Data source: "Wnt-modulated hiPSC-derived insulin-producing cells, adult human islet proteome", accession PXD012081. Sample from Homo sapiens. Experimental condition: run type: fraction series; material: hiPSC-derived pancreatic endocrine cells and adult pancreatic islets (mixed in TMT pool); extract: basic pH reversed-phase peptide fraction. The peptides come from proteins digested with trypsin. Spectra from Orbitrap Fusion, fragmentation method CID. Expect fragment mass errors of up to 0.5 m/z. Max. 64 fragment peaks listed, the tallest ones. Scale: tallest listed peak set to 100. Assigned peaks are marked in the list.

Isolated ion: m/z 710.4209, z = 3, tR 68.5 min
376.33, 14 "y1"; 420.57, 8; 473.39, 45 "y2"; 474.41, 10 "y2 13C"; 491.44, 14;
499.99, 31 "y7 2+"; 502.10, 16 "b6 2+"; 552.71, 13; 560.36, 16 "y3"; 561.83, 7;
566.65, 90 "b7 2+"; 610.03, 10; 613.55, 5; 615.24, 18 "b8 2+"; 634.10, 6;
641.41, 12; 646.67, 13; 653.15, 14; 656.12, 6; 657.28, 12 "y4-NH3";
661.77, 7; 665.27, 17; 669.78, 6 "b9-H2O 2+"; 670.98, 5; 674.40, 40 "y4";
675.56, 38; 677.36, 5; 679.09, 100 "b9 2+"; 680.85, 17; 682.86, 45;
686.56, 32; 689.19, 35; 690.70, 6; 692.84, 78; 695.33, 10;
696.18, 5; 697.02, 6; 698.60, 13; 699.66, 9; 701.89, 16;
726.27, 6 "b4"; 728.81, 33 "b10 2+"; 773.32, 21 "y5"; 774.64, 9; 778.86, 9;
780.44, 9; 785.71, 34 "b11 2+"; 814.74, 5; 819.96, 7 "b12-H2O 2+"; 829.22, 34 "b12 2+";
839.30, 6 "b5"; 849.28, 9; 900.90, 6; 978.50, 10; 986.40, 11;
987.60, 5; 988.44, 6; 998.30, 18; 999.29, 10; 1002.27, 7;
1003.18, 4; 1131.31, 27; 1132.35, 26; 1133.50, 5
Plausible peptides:
1) (tmt)-RQVLLYEPQVNSPK(tmt) [99%]
Formula: C91[13C]8H163N23[15N]2O26
Precursor error: -0.1 ppm
Intensity explained: 46%
Source protein: Cullin-5 (CUL5, Q93034)
Protein positions: 645-658
Protein's organism: Homo sapiens
Residues whose order the peaks leave open: R1-L4